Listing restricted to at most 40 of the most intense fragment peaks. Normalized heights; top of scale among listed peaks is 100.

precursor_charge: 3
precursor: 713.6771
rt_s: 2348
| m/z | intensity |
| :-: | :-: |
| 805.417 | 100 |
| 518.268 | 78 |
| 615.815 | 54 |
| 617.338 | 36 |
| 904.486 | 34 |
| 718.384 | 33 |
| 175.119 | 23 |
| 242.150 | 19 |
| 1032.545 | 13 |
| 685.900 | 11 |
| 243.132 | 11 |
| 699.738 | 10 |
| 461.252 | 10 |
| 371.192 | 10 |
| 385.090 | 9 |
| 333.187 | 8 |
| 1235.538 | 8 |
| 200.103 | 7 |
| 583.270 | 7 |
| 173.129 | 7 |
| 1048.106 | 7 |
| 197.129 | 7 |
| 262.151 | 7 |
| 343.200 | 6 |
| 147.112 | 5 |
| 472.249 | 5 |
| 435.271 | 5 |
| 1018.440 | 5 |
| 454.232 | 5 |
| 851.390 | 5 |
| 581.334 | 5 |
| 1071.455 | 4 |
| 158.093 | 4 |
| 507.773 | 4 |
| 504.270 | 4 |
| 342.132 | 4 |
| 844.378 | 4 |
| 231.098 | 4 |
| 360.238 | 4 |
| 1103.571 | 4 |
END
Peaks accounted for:
ion	m/z
y1 +R	175.119
y2 +S	262.151
y3 +A	333.187
y5 +GQ	518.268
y6 +V	617.338
y7 +T	718.384
y8 +S	805.417
y9 +V	904.486
y10 +Q	1032.545
b3 +GAL	242.150
b4 +E	371.192
b13	1235.538
y1-NH3	158.093
y10-H2O++	507.773
b5-H2O	454.232
b6-H2O	583.270
b11-H2O	1018.440
a4	343.200
int(AQ)	200.103
int(ET)	231.098
int(LE)	243.132
Proposed sequence: GALETESSSSSAQVSTVGQASR, firm
Modified residues: none
Formula: C84H143N27O38
Mass error: +0.3 ppm
Explained intensity: 72%
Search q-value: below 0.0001
Order taken from the database: G1-L3, T5-A12, G18-Q19

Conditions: Organism(s): Mus musculus. Recorded for this sample: material: nuclear extract; extract: GFP-trap immunoprecipitate. Peptides were generated by digestion with trypsin. Instrument used: Q Exactive HF-X. Fragmentation used: HCD.